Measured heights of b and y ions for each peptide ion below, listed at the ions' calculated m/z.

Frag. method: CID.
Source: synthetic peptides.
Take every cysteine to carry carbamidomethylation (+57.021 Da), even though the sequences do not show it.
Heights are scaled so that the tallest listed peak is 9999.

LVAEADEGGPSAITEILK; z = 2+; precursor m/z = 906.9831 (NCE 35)
BEGIN PEAKS
pic 260.197 / 300 (y2)
pic 284.197 / 200 (b3)
pic 373.281 / 800 (y3)
pic 413.239 / 600 (b4)
pic 484.277 / 800 (b5)
pic 486.292 / 300 (y9 2+)
pic 502.324 / 900 (y4)
pic 514.803 / 100 (y10 2+)
pic 599.304 / 1400 (b6)
pic 603.371 / 4099 (y5)
pic 700.867 / 700 (y14 2+)
pic 716.455 / 3401 (y6)
pic 728.346 / 2199 (b7)
pic 765.388 / 1400 (y15 2+)
pic 785.368 / 2300 (b8)
pic 787.492 / 1300 (y7)
pic 800.907 / 5097 (y16 2+)
pic 842.389 / 3200 (b9)
pic 850.441 / 300 (y17 2+)
pic 874.524 / 600 (y8)
pic 939.442 / 200 (b10)
pic 971.577 / 7499 (y9)
pic 1026.474 / 500 (b11)
pic 1028.599 / 5898 (y10)
pic 1085.620 / 9999 (y11)
pic 1097.511 / 1999 (b12)
pic 1210.595 / 2300 (b13)
pic 1214.663 / 3000 (y12)
pic 1311.643 / 600 (b14)
pic 1329.690 / 3999 (y13)
pic 1400.727 / 2700 (y14)
pic 1440.685 / 1000 (b15)
pic 1529.769 / 500 (y15)
pic 1553.769 / 1200 (b16)
pic 1600.807 / 500 (y16)
pic 1666.853 / 1000 (b17)
END PEAKS

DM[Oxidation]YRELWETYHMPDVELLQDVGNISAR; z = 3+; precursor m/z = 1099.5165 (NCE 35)
BEGIN PEAKS
pic 333.188 / 300 (y3)
pic 446.272 / 200 (y4)
pic 505.724 / 100 (b7 2+)
pic 560.315 / 300 (y5)
pic 570.245 / 200 (b8 2+)
pic 582.234 / 200 (b4)
pic 617.337 / 1800 (y6)
pic 620.769 / 400 (b9 2+)
pic 657.854 / 200 (y12 2+)
pic 702.300 / 100 (b10 2+)
pic 711.277 / 300 (b5)
pic 716.405 / 3401 (y7)
pic 764.902 / 200 (y14 2+)
pic 770.830 / 7099 (b11 2+)
pic 813.428 / 1000 (y15 2+)
pic 824.361 / 600 (b6)
pic 831.432 / 1700 (y8)
pic 836.350 / 5898 (b12 2+)
pic 878.949 / 400 (y16 2+)
pic 884.877 / 500 (b13 2+)
pic 942.390 / 3000 (b14 2+)
pic 947.478 / 1999 (y17 2+)
pic 959.490 / 2900 (y9)
pic 991.924 / 600 (b15 2+)
pic 1010.440 / 1500 (b7)
pic 1029.010 / 900 (y18 2+)
pic 1056.446 / 1999 (b16 2+)
pic 1072.575 / 5400 (y10)
pic 1079.533 / 1400 (y19 2+)
pic 1112.988 / 700 (b17 2+)
pic 1139.483 / 1200 (b8)
pic 1144.055 / 600 (y20 2+)
pic 1169.530 / 1999 (b18 2+)
pic 1185.659 / 1899 (y11)
pic 1233.559 / 1400 (b19 2+)
pic 1237.094 / 800 (y21 2+)
pic 1240.530 / 1000 (b9)
pic 1291.072 / 3501 (b20 2+)
pic 1293.636 / 600 (y22 2+)
pic 1314.701 / 1500 (y12)
pic 1340.607 / 2199 (b21 2+)
pic 1358.158 / 100 (y23 2+)
pic 1369.117 / 800 (b22 2+)
pic 1403.594 / 3501 (b10)
pic 1413.770 / 2300 (y13)
pic 1426.139 / 500 (b23 2+)
pic 1436.208 / 200 (y24 2+)
pic 1482.681 / 900 (b24 2+)
pic 1517.740 / 300 (y25 2+)
pic 1526.197 / 300 (b25 2+)
pic 1528.797 / 500 (y14)
pic 1540.653 / 800 (b11)
pic 1561.715 / 300 (b26 2+)
pic 1625.849 / 9999 (y15)
pic 1671.693 / 1200 (b12)
pic 1756.890 / 1000 (y16)
END PEAKS

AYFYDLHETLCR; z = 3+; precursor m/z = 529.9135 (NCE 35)
BEGIN PEAKS
pic 235.108 / 1100 (b2)
pic 382.176 / 300 (b3)
pic 464.737 / 400 (y7 2+)
pic 522.251 / 300 (y8 2+)
pic 603.782 / 2400 (y9 2+)
pic 660.266 / 100 (b5)
pic 677.316 / 4199 (y10 2+)
pic 678.324 / 9999 (y5)
pic 758.848 / 300 (y11 2+)
END PEAKS

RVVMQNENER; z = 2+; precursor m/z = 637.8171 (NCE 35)
BEGIN PEAKS
pic 256.177 / 400 (b2)
pic 304.162 / 700 (y2)
pic 307.676 / 200 (b5 2+)
pic 355.245 / 2500 (b3)
pic 364.697 / 100 (b6 2+)
pic 395.178 / 300 (y6 2+)
pic 418.204 / 7299 (y3)
pic 429.219 / 500 (b7 2+)
pic 460.698 / 300 (y7 2+)
pic 486.286 / 3000 (b4)
pic 510.232 / 500 (y8 2+)
pic 547.247 / 7699 (y4)
pic 550.761 / 1899 (b9 2+)
pic 559.767 / 800 (y9 2+)
pic 614.344 / 7001 (b5)
pic 661.290 / 1600 (y5)
pic 728.387 / 2900 (b6)
pic 789.349 / 1800 (y6)
pic 857.430 / 9701 (b7)
pic 920.389 / 3300 (y7)
pic 971.473 / 2099 (b8)
pic 1019.457 / 5097 (y8)
pic 1100.515 / 9999 (b9)
pic 1118.526 / 5200 (y9)
END PEAKS

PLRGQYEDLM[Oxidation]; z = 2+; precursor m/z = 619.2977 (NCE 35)
BEGIN PEAKS
pic 211.144 / 200 (b2)
pic 276.666 / 600 (b5 2+)
pic 279.137 / 2300 (y2)
pic 367.245 / 900 (b3)
pic 394.164 / 800 (y3)
pic 422.719 / 1000 (b7 2+)
pic 424.267 / 200 (b4)
pic 480.233 / 5698 (b8 2+)
pic 514.229 / 700 (y8 2+)
pic 523.207 / 4099 (y4)
pic 536.775 / 9999 (b9 2+)
pic 552.325 / 2199 (b5)
pic 570.771 / 1899 (y9 2+)
pic 686.270 / 1300 (y5)
pic 715.389 / 1899 (b6)
pic 844.431 / 4399 (b7)
pic 871.350 / 200 (y7)
pic 959.458 / 7997 (b8)
pic 1027.451 / 600 (y8)
pic 1072.542 / 8798 (b9)
pic 1140.535 / 100 (y9)
END PEAKS

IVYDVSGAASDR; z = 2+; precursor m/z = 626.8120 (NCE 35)
BEGIN PEAKS
pic 213.160 / 1500 (b2)
pic 290.146 / 300 (y2)
pic 332.156 / 200 (y7 2+)
pic 376.223 / 500 (b3)
pic 377.178 / 2099 (y3)
pic 381.691 / 200 (y8 2+)
pic 448.215 / 2500 (y4)
pic 491.250 / 1800 (b4)
pic 519.252 / 1400 (y5)
pic 520.736 / 4799 (y10 2+)
pic 570.270 / 3200 (y11 2+)
pic 576.274 / 5097 (y6)
pic 590.318 / 4499 (b5)
pic 663.306 / 9999 (y7)
pic 677.350 / 1600 (b6)
pic 734.372 / 700 (b7)
pic 762.374 / 2199 (y8)
pic 805.409 / 1400 (b8)
pic 876.446 / 1700 (b9)
pic 877.401 / 3401 (y9)
pic 963.478 / 400 (b10)
pic 1040.464 / 8998 (y10)
pic 1078.505 / 200 (b11)
pic 1139.533 / 300 (y11)
END PEAKS

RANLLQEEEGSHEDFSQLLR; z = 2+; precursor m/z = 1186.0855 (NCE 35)
BEGIN PEAKS
pic 401.287 / 100 (y3)
pic 455.272 / 200 (b4)
pic 529.346 / 100 (y4)
pic 568.357 / 300 (b5)
pic 616.378 / 300 (y5)
pic 696.415 / 400 (b6)
pic 747.353 / 400 (b13 2+)
pic 763.446 / 9999 (y6)
pic 773.860 / 100 (y13 2+)
pic 804.866 / 300 (b14 2+)
pic 825.458 / 1500 (b7)
pic 878.473 / 2099 (y7)
pic 921.916 / 400 (b16 2+)
pic 954.500 / 1899 (b8)
pic 958.953 / 200 (y16 2+)
pic 985.946 / 900 (b17 2+)
pic 1007.516 / 300 (y8)
pic 1015.495 / 200 (y17 2+)
pic 1042.488 / 1000 (b18 2+)
pic 1072.516 / 400 (y18 2+)
pic 1083.543 / 3100 (b9)
pic 1099.030 / 800 (b19 2+)
pic 1108.035 / 200 (y19 2+)
pic 1140.564 / 500 (b10)
pic 1144.575 / 600 (y9)
pic 1227.596 / 500 (b11)
pic 1231.607 / 300 (y10)
pic 1288.628 / 3200 (y11)
pic 1364.655 / 600 (b12)
pic 1417.671 / 1100 (y12)
pic 1493.698 / 1100 (b13)
pic 1546.713 / 1000 (y13)
pic 1608.725 / 7201 (b14)
pic 1675.756 / 300 (y14)
pic 1755.793 / 200 (b15)
pic 1803.814 / 100 (y15)
END PEAKS

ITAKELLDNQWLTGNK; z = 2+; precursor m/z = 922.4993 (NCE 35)
BEGIN PEAKS
pic 318.177 / 1372 (y3)
pic 414.271 / 980 (b4)
pic 419.225 / 3530 (y4)
pic 532.309 / 4509 (y5)
pic 538.262 / 392 (y9 2+)
pic 543.314 / 2942 (b5)
pic 563.809 / 196 (b10 2+)
pic 651.346 / 392 (y11 2+)
pic 656.398 / 4707 (b6)
pic 656.848 / 1568 (b11 2+)
pic 713.390 / 392 (b12 2+)
pic 715.867 / 784 (y12 2+)
pic 718.388 / 3725 (y6)
pic 763.914 / 588 (b13 2+)
pic 769.482 / 6664 (b7)
pic 779.915 / 3921 (y13 2+)
pic 792.425 / 1765 (b14 2+)
pic 815.433 / 6274 (y14 2+)
pic 846.447 / 2353 (y7)
pic 849.446 / 2353 (b15 2+)
pic 865.957 / 2744 (y15 2+)
pic 884.509 / 8627 (b8)
pic 960.490 / 9999 (y8)
pic 998.552 / 5488 (b9)
pic 1075.517 / 9999 (y9)
pic 1126.610 / 2353 (b10)
pic 1188.601 / 8036 (y10)
pic 1301.685 / 6860 (y11)
pic 1312.690 / 2157 (b11)
pic 1425.774 / 3725 (b12)
pic 1430.727 / 5097 (y12)
pic 1526.821 / 1372 (b13)
pic 1583.843 / 392 (b14)
pic 1629.859 / 392 (y14)
pic 1697.886 / 392 (b15)
END PEAKS

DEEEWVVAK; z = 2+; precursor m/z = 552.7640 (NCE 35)
BEGIN PEAKS
pic 218.150 / 1590 (y2)
pic 245.077 / 4091 (b2)
pic 301.687 / 454 (y5 2+)
pic 317.218 / 2500 (y3)
pic 366.208 / 454 (y6 2+)
pic 374.119 / 2046 (b3)
pic 416.287 / 2954 (y4)
pic 430.729 / 1363 (y7 2+)
pic 495.251 / 4772 (y8 2+)
pic 503.162 / 5000 (b4)
pic 602.366 / 4318 (y5)
pic 689.241 / 2727 (b5)
pic 731.409 / 4772 (y6)
pic 788.310 / 2727 (b6)
pic 860.451 / 9999 (y7)
pic 887.378 / 3181 (b7)
pic 958.415 / 2727 (b8)
END PEAKS

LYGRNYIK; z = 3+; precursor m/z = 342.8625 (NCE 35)
BEGIN PEAKS
pic 147.113 / 300 (y1)
pic 277.155 / 800 (b2)
pic 334.176 / 300 (b3)
pic 375.716 / 9999 (y6 2+)
pic 384.195 / 200 (b6 2+)
pic 440.737 / 300 (b7 2+)
pic 457.248 / 6899 (y7 2+)
pic 604.320 / 100 (b5)
END PEAKS

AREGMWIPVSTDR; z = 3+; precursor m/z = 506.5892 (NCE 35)
BEGIN PEAKS
pic 228.146 / 200 (b2)
pic 337.677 / 9999 (y6 2+)
pic 366.168 / 200 (b6 2+)
pic 391.194 / 300 (y3)
pic 394.219 / 300 (y7 2+)
pic 414.210 / 800 (b4)
pic 422.710 / 7299 (b7 2+)
pic 471.237 / 600 (b8 2+)
pic 478.226 / 1200 (y4)
pic 487.259 / 200 (y8 2+)
pic 520.771 / 400 (b9 2+)
pic 564.287 / 300 (b10 2+)
pic 577.294 / 300 (y5)
pic 614.811 / 100 (b11 2+)
pic 645.811 / 100 (y11 2+)
pic 674.347 / 6201 (y6)
pic 731.329 / 700 (b6)
pic 844.413 / 3601 (b7)
END PEAKS

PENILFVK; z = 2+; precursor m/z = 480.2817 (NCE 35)
BEGIN PEAKS
pic 147.113 / 700 (y1)
pic 227.103 / 2800 (b2)
pic 246.181 / 800 (y2)
pic 341.146 / 1600 (b3)
pic 367.234 / 900 (y6 2+)
pic 393.250 / 2099 (y3)
pic 431.755 / 200 (y7 2+)
pic 454.230 / 1300 (b4)
pic 506.334 / 2400 (y4)
pic 567.314 / 1000 (b5)
pic 619.418 / 1600 (y5)
pic 714.382 / 1500 (b6)
pic 733.461 / 9999 (y6)
pic 813.451 / 900 (b7)
pic 862.503 / 3501 (y7)
END PEAKS

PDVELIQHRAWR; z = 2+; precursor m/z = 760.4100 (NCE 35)
BEGIN PEAKS
pic 312.155 / 100 (b3)
pic 432.235 / 300 (y3)
pic 441.198 / 200 (b4)
pic 540.315 / 900 (y8 2+)
pic 554.282 / 300 (b5)
pic 604.836 / 100 (y9 2+)
pic 654.370 / 9999 (y10 2+)
pic 667.366 / 200 (b6)
pic 673.354 / 200 (b11 2+)
pic 711.884 / 200 (y11 2+)
pic 725.395 / 200 (y5)
pic 932.484 / 100 (b8)
pic 1088.585 / 200 (b9)
pic 1345.701 / 400 (b11)
END PEAKS